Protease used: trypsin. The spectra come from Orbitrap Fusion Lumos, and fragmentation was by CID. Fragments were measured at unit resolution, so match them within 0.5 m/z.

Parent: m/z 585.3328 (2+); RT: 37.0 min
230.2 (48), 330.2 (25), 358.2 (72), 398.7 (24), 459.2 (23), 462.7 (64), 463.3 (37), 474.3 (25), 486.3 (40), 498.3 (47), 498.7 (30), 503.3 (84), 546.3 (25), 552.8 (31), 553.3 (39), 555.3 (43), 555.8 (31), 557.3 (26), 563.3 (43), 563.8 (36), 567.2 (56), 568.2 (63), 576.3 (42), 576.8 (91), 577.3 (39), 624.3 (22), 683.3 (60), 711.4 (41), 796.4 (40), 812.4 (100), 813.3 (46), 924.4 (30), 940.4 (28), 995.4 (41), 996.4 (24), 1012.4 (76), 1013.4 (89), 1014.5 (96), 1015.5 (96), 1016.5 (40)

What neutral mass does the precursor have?
1168.651 Da, obtained as 2 × (m/z − 1.00728).

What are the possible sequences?
* [TMT6plex]-QTSHLQAR | 0.99

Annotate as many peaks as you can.
y7	812.4
b1	358.2
b4	683.3
y7 iso1	813.3
precursor-H2O++	576.3
b7	995.4
y6	711.4
b5	796.4
b6	924.4
b7++	498.7
a1	330.2
b3	546.3
b7 iso1	996.4
b5++	398.7
b2	459.2
y5	624.3